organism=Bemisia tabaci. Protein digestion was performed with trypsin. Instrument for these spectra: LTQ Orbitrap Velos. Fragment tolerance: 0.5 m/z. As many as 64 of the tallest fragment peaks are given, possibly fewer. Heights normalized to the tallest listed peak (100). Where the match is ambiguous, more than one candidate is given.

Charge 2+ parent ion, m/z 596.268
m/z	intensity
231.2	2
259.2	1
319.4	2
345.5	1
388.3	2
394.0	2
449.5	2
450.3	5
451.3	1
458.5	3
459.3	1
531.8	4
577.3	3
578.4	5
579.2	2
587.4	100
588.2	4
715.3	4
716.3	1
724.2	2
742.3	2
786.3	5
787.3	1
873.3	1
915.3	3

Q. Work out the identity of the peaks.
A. {"450.3": "y4", "715.3": "y6 +QH", "786.3": "y7 +A", "915.3": "y8 +E", "458.5": "y8(2+)", "531.8": "y9(2+) +F", "742.3": "b6", "577.3": "a5", "451.3": "y4 isotope", "716.3": "y6 isotope", "787.3": "y7 isotope"}

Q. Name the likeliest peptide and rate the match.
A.
- EFEAQHMGSR 0.90

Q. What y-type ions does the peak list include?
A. y4, y6, y7, y8 and y9.

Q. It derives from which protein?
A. V-type proton ATPase subunit G (BEMITA_LOCUS2598, A0A9P0A0C9), residues 57 to 66.